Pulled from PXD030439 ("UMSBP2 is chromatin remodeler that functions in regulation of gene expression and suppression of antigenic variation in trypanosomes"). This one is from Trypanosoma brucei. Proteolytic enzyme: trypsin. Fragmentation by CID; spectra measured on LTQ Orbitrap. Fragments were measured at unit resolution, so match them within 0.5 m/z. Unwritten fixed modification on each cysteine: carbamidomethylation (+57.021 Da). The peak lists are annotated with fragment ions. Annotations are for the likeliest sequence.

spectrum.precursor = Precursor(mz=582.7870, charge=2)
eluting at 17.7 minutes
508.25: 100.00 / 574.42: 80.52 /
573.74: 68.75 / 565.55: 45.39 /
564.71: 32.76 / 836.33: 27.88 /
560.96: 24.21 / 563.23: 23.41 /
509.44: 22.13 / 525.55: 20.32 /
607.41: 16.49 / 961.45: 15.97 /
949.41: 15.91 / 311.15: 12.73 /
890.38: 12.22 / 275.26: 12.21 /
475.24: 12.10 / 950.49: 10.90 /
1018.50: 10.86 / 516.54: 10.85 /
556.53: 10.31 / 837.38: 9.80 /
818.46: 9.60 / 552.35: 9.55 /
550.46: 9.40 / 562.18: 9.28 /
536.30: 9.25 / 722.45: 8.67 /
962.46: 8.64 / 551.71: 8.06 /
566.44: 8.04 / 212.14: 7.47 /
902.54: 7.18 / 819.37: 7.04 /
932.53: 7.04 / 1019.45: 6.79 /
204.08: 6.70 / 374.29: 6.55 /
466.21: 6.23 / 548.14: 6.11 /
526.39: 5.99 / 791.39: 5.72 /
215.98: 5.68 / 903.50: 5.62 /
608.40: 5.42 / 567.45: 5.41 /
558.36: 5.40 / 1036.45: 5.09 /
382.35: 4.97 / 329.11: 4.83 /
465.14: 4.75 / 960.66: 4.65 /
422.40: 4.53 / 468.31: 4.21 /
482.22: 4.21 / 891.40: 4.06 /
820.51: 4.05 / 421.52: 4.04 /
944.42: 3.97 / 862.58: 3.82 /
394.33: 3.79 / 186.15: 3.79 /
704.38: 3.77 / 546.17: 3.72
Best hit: not identified